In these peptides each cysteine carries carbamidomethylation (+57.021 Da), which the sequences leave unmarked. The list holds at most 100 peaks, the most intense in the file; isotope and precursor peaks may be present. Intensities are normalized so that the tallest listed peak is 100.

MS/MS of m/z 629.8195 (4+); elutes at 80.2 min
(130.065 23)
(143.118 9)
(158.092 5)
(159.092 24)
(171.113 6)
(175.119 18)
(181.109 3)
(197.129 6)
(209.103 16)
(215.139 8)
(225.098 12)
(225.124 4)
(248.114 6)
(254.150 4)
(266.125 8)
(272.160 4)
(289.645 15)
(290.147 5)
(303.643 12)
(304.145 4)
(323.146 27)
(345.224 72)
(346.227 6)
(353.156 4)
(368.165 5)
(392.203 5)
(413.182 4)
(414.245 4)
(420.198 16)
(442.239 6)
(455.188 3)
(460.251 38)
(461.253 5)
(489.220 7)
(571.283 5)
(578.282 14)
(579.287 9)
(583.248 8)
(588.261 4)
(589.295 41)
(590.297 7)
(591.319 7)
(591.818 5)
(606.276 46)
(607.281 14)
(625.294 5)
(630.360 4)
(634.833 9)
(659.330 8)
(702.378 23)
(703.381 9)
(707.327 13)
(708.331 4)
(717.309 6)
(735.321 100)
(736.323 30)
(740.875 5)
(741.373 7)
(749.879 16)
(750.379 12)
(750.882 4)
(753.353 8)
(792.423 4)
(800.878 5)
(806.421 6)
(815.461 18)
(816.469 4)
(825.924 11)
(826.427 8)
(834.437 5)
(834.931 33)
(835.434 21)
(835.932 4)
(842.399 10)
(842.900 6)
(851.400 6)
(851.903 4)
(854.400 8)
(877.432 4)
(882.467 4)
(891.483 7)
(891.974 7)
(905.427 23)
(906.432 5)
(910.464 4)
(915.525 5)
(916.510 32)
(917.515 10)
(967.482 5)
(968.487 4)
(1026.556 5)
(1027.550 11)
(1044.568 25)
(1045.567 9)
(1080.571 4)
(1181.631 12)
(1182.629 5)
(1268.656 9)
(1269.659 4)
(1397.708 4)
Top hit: HAGGPWELGLTESHQTLIEN(deam)GLR - 99%
Modified residues: deamidation on N20
Theoretical neutral mass: 2515.2456 Da
Error: +1.3 ppm
Matched intensity: 88%
Backbone bonds with an ion: 20 of 22
Protein: glutamate synthase (ferredoxin) (KK1_032080, A0A151RUY7)
Protein's organism: Cajanus cajan
Neutral mass: 2515.249 Da
Residues whose order the peaks leave open: H1-A2, G21-L22
Peak assignments: LG-CO internal (143.118); y1-NH3 (158.092); imm. W (159.092); LG internal (171.113); y1 (175.119); a2 (181.109); LT-H2O internal (197.129); b2 (209.103); LT internal (215.139); SH internal (225.098); b3-H2O (248.114); GLT-H2O internal (254.150); b3 (266.125); GLT internal (272.160); b6^2 (303.643); b6^2 13C (304.145); b4 (323.146); y3 (345.224); y3 13C (346.227); SHQ internal (353.156); b7^2 (368.165); a5 (392.203); PWE internal (413.182); b5 (420.198); y4-H2O (442.239); TESH internal (455.188); y4 (460.251); y4 13C (461.253); y5-H2O (571.283); a6 (578.282); a6 13C (579.287); y5 (589.295); y5 13C (590.297); y10^2 (591.319); y10^2 13C (591.818); b6 (606.276); b6 13C (607.281); y11^2 (634.833); y6 (702.378); y6 13C (703.381); a7 (707.327); a7 13C (708.331); b7-H2O (717.309); b7 (735.321); b7 13C (736.323); y13-H2O^2 (740.875); y13-NH3^2 (741.373); y13^2 (749.879); y13^2 13C (750.379); y13^2 13C2 (750.882); b15^2 (800.878); y14^2 (806.421); y7 (815.461); y7 13C (816.469); y15-H2O^2 (825.924); y15-H2O^2 13C (826.427); y15^2 (834.931); y15^2 13C (835.434); y15^2 13C2 (835.932); b16-H2O^2 (842.399); b16-H2O^2 13C (842.900); b16^2 (851.400); b16^2 13C (851.903); a9 (877.432); y16-H2O^2 (882.467); b9 (905.427); b9 13C (906.432); y8 (916.510); y8 13C (917.515); y9-H2O (1026.556); y9-NH3 (1027.550); y9 (1044.568); y9 13C (1045.567); y10 (1181.631); y10 13C (1182.629); y11 (1268.656); y11 13C (1269.659); y12 (1397.708)

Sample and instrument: Species of origin: Cajanus cajan. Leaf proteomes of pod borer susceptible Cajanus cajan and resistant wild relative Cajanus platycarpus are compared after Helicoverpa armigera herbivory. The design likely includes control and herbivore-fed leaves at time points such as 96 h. Cleavage enzyme: trypsin. MS instrument: Q Exactive HF.